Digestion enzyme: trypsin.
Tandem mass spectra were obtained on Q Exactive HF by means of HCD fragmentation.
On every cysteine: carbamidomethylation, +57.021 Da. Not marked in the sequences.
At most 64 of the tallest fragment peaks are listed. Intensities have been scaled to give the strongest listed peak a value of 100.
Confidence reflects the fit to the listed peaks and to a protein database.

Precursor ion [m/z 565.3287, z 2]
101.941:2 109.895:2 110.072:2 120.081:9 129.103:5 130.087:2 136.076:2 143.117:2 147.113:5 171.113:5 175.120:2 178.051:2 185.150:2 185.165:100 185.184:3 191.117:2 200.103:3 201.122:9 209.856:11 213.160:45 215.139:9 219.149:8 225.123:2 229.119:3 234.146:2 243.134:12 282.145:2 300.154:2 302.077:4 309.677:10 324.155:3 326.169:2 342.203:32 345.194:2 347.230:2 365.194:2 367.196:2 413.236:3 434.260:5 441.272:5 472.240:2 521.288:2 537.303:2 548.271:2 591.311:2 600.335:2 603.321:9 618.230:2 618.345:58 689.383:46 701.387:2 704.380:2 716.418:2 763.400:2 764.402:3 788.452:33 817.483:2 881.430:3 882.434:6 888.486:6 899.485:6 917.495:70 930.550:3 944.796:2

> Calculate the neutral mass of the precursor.
1128.643 Da, which is the difference m/z − 1.00728 multiplied by 2.

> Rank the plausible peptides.
VIEVAPSSLSK
Chance of being right: 0.99

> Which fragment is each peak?
129.103 y1-H2O+
130.087 y1-NH3+
143.117 int VA-CO
147.113 y1+
171.113 int VA
185.165 a2+
201.122 int SL
213.160 b2+
215.139 int IE-CO
225.123 int IE-H2O
229.119 int EV
234.146 y2+
243.134 int IE
282.145 int EVA-H2O
300.154 int EVA
309.677 y6++
342.203 b3+
345.194 y7++
347.230 y3+
413.236 int IEVA
434.260 y4+
441.272 b4+
472.240 int PSSLS
521.288 y5+
600.335 y6-H2O+
618.345 y6+
689.383 y7+
788.452 y8+
899.485 y9-H2O+
917.495 y9+

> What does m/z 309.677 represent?
At m/z 309.677 the ion is y6++, which denotes the last 6 residues (PSSLSK), charge 2+.

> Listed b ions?
b2, b3 and b4.

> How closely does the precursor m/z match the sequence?
The expected m/z is 565.3268, making the error +3.4 ppm.

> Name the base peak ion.
The peak at m/z 185.165 is the ion a2+, which here means the first 2 residues (VI), charge 1+, minus CO.